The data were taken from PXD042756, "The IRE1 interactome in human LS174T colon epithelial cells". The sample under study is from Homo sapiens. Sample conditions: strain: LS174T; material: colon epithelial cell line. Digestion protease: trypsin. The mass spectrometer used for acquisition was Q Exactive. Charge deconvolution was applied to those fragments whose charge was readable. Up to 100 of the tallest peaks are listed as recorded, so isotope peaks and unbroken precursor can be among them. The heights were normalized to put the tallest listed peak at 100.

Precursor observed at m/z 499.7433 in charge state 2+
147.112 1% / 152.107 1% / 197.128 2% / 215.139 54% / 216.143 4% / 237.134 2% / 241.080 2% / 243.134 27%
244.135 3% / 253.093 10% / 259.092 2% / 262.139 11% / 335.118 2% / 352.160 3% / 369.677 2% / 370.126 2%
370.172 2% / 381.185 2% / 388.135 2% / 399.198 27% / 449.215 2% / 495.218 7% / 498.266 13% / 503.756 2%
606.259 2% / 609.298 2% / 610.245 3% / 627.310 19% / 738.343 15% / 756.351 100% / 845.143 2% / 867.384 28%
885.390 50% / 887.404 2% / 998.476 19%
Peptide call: LEEEVHDK
Probability correct: 0.99
Runners-up: none
PTMs: none
Monoisotopic mass: 997.4716 Da
Intensity explained: 92%
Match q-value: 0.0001
From protein: Serine/threonine-protein kinase/endoribonuclease IRE2 (ERN2, Q76MJ5)
Taxon: Homo sapiens
Observed mass: 997.472 Da
Cleavage: one end was not made by the enzyme
Fragment ions: 147.112 = y_1 | 262.139 = y_2 | 399.198 = y_3 | 627.310 = y_5 | 756.351 = y_6 | 885.390 = y_7 | 243.134 = b_2 | 381.185 = y_3-18 | 609.298 = y_5-18 | 738.343 = y_6-18 | 369.677 = y_6-18(2+) | 867.384 = y_7-18 | 215.139 = a_2 | 998.476 = precursor | 237.134 = int. VH | 241.080 = int. EE-18 | 253.093 = int. HD | 259.092 = int. EE | 352.160 = int. VHD | 370.126 = int. EEE-18 | 388.135 = int. EEE | 495.218 = int. EEVH | 216.143 = a_2 iso1 | 244.135 = b_2 iso1